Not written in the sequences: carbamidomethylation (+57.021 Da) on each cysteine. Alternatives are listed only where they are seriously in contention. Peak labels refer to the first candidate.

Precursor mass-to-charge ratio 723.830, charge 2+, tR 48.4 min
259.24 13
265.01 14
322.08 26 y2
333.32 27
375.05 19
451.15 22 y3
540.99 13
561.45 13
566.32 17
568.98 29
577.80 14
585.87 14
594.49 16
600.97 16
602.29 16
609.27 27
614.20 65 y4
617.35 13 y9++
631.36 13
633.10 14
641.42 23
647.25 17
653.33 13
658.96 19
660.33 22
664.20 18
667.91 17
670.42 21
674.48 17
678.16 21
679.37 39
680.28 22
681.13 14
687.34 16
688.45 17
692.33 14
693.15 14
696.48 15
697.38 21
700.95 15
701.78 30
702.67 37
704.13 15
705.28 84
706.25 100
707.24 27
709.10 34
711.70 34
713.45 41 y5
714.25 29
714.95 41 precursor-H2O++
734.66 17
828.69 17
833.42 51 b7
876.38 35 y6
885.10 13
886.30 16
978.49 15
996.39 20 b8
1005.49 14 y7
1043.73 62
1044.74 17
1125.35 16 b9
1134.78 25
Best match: [Formyl]-NAVEEYVYEFR (confidence 85%)
PTMs: formylation on the N-terminus
Chemical formula: C66H91N15O22
Explained intensity: 22%
Protein's organism: Homo sapiens
Neutral mass: 1445.645 Da
Stretches of unproven order: N1-A2, V3-E4, F10-R11

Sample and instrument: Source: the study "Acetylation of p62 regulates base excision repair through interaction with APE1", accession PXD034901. Organism(s): Homo sapiens. Experimental condition: material: cells; genotype: Flag-p62 K264Q (acetylation-mimic) expression; treatment: pull-down bait Flag-p62-K264Q; extract: Flag-M2 affinity purification. The digest was prepared with trypsin. Instrument: LTQ Orbitrap Elite; fragmentation: CID. Expect fragment mass errors of up to 0.5 m/z.